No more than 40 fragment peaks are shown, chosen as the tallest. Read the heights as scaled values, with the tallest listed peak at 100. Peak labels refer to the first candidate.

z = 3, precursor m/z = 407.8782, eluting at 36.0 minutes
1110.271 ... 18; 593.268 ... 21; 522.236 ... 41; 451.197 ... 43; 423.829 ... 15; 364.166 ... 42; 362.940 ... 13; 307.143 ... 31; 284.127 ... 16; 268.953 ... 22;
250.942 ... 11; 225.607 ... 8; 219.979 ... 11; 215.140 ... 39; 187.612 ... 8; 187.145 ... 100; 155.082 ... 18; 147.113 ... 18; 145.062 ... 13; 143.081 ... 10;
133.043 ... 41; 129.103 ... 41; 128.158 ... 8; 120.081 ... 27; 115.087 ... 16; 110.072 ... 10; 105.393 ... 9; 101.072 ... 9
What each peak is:
ion	m/z
int(AA-28)	115.087
y1-18	129.103
imm. C(cam)	133.043
int(AA)	143.081
int(SG)	145.062
y1	147.113
a2	187.145
b2	215.140
y2	307.143
y3	364.166
y4	451.197
y5	522.236
y6	593.268
Proposed peptide: TIATEIAASGC[Carbamidomethyl]K
Certainty: 0.99
Modifications: carbamidomethylation on C11; Chemical formula: C50H88N14O19S; Calculated monoisotopic mass: 1220.6071 Da; Protein match: L-lactate dehydrogenase (ldh, A0AA87NS88); Position in protein: 103-114

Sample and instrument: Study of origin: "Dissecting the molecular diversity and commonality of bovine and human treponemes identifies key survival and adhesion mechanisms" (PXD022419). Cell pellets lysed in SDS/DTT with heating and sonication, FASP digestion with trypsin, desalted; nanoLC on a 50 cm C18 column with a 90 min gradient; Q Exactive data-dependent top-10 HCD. The sample: material: cell pellet. The digestion used trypsin. The experiment used Q Exactive as its mass spectrometer.